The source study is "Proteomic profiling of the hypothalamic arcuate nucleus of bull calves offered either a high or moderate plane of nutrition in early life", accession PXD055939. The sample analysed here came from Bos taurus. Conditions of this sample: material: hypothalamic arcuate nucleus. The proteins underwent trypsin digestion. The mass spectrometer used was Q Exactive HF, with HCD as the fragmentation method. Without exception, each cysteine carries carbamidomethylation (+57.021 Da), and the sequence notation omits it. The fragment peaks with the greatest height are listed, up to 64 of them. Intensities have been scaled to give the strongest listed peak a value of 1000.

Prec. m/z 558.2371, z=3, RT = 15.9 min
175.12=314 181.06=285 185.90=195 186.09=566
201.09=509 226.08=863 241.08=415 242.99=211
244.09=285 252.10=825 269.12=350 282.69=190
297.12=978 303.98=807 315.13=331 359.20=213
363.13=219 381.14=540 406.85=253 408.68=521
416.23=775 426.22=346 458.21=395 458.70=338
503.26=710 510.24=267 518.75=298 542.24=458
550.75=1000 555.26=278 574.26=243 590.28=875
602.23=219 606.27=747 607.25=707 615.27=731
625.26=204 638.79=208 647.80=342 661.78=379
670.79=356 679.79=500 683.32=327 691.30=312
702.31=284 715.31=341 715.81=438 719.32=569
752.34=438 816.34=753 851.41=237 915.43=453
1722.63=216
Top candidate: ENAEEGQVNM[+15.9949]ENHR
Confidence: 0.99
PTMs: oxidation on M10; Molecular formula: C64H101N23O28S; Theoretical neutral mass: 1671.6907 Da; Precursor mass error: -0.7 ppm; Protein's organism: Bos taurus; Measured neutral mass: 1671.689 Da; Order not fixed by the main ion series: E1-N2, G6-Q7, N9-M10, N12-H13
Marked peaks:
175.12=314[y(1)] 181.06=285[none] 185.90=195[none] 186.09=566[NA internal]
201.09=509[AE internal] 226.08=863[b(2)-18] 241.08=415[none] 242.99=211[none]
244.09=285[b(2)] 252.10=825[none] 269.12=350[none] 282.69=190[none]
297.12=978[b(3)-18] 303.98=807[none] 315.13=331[b(3)] 359.20=213[none]
363.13=219[none] 381.14=540[none] 406.85=253[none] 408.68=521[y(6)^2]
416.23=775[none] 426.22=346[y(3)] 458.21=395[y(7)^2] 458.70=338[none]
503.26=710[none] 510.24=267[none] 518.75=298[y(9)-64^2] 542.24=458[y(9)-17^2]
550.75=1000[y(9)^2] 555.26=278[y(4)] 574.26=243[none] 590.28=875[none]
602.23=219[none] 606.27=747[y(10)-18^2] 607.25=707[none] 615.27=731[y(10)^2]
625.26=204[none] 638.79=208[none] 647.80=342[none] 661.78=379[none]
670.79=356[y(11)-18^2] 679.79=500[y(11)^2] 683.32=327[none] 691.30=312[none]
702.31=284[none] 715.31=341[y(12)^2] 715.81=438[y(12)^2 M+1] 719.32=569[none]
752.34=438[y(6)-64] 816.34=753[y(6)] 851.41=237[y(7)-64] 915.43=453[none]
1722.63=216[none]
Likely also present: ETQHEPTEESSGPSR/3 at m/z 557.58, with y(3) 359.20, y(4) 416.23, y(5) 503.26, b(5) 625.26